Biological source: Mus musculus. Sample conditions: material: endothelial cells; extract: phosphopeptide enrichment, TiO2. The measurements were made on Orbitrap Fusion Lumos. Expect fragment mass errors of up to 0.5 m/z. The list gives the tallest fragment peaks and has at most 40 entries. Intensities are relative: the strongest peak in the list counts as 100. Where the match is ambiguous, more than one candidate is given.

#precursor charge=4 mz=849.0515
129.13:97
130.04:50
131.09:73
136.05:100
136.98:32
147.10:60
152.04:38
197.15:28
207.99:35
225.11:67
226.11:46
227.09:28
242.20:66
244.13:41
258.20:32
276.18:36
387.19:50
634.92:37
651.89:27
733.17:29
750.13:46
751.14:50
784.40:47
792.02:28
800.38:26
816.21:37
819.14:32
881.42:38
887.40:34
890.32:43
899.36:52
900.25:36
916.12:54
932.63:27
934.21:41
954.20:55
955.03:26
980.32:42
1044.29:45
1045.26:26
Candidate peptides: none found
Neutral mass: 3392.177 Da